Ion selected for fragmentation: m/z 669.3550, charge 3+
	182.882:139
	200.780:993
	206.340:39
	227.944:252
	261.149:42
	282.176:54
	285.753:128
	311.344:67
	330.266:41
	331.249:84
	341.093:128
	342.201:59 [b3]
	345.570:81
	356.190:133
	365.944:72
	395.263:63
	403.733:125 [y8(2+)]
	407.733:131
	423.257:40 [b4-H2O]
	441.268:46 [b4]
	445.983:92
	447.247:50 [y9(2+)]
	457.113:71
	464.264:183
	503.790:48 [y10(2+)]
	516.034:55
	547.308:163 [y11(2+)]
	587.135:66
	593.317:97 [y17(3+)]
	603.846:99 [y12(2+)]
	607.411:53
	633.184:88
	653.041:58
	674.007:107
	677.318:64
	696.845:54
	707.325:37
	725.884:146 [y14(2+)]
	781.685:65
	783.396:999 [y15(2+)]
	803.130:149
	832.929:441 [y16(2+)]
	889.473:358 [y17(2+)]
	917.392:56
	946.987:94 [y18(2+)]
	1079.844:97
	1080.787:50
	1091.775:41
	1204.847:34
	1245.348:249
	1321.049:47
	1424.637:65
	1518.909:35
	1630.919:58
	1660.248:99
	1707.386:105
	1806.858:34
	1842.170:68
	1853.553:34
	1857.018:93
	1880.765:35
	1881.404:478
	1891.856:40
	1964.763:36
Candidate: IDLVDDQ(+0.98)ISLSGPHGIIGR, probability 0.98
PTMs: deamidation on Q7
Theoretical neutral mass: 2005.0480 Da
Matched intensity: 34%
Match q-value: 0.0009
Measured neutral mass: 2005.043 Da
Order taken from the database: D6-Q7, G12-R19

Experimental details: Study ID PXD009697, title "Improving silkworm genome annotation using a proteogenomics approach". Organism(s): Bombyx mori. Peptides were generated by digestion with trypsin. Instrument: LTQ Orbitrap.